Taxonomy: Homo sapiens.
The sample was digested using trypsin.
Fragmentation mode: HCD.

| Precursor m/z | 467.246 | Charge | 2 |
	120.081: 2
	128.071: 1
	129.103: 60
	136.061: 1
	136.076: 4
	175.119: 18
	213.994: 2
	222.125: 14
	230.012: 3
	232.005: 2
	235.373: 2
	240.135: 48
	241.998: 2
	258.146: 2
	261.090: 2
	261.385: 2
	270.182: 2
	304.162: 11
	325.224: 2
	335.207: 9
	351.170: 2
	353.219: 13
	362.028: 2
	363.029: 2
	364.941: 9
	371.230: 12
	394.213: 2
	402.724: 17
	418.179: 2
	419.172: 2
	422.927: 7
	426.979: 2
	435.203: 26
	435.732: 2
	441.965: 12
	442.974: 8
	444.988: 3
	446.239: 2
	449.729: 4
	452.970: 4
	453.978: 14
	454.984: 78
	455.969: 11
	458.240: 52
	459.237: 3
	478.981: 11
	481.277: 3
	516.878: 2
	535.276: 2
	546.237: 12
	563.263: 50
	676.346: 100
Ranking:
* EKLQMER [confident]
Modifications: none | Share of listed intensity explained: 56% | Taxon: Homo sapiens | Precursor neutral mass: 932.477 Da
Fragment matches:
	120.081: 2 <?>
	128.071: 1 <?>
	129.103: 60 <?>
	136.061: 1 <?>
	136.076: 4 <?>
	175.119: 18 <y1>
	213.994: 2 <?>
	222.125: 14 <?>
	230.012: 3 <?>
	232.005: 2 <?>
	235.373: 2 <?>
	240.135: 48 <b2-H2O>
	241.998: 2 <?>
	258.146: 2 <b2>
	261.090: 2 <int(ME)>
	261.385: 2 <?>
	270.182: 2 <?>
	304.162: 11 <y2>
	325.224: 2 <?>
	335.207: 9 <?>
	351.170: 2 <?>
	353.219: 13 <b3-H2O>
	362.028: 2 <?>
	363.029: 2 <?>
	364.941: 9 <?>
	371.230: 12 <b3>
	394.213: 2 <y6-NH3++>
	402.724: 17 <y6++>
	418.179: 2 <y3-NH3>
	419.172: 2 <?>
	422.927: 7 <?>
	426.979: 2 <?>
	435.203: 26 <y3>
	435.732: 2 <?>
	441.965: 12 <?>
	442.974: 8 <?>
	444.988: 3 <?>
	446.239: 2 <?>
	449.729: 4 <?>
	452.970: 4 <?>
	453.978: 14 <?>
	454.984: 78 <?>
	455.969: 11 <?>
	458.240: 52 <precursor-H2O++>
	459.237: 3 <?>
	478.981: 11 <?>
	481.277: 3 <b4-H2O>
	516.878: 2 <?>
	535.276: 2 <?>
	546.237: 12 <y4-NH3>
	563.263: 50 <y4>
	676.346: 100 <y5>